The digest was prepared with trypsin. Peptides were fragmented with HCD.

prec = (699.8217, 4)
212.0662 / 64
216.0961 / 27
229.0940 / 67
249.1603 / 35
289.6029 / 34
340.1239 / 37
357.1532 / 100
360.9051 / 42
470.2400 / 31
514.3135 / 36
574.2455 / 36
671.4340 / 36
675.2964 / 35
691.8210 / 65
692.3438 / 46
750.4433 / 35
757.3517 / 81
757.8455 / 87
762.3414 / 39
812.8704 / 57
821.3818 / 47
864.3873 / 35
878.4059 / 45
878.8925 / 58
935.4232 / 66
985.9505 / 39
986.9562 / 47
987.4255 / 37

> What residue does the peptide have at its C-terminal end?
The residue is lysine (K).

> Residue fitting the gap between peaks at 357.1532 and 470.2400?
The two peaks differ by 113.0868; this matches leucine or isoleucine (L/I), residue mass 113.0841.

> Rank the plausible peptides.
NNQINNQTNNQMDEQMEHVNRPK
Est. probability: 0.99
Not ruled out: none found

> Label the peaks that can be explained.
  212.0662 b2-NH3
  229.0940 b2
  340.1239 b3-NH3
  357.1532 b3
  470.2400 b4
  514.3135 y4
  750.4433 y6
  757.3517 y12++
  812.8704 y13-NH3++
  821.3818 y13++
  878.4059 y14++
  935.4232 y15++
  985.9505 y16++

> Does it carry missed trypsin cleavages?
Zero missed sites.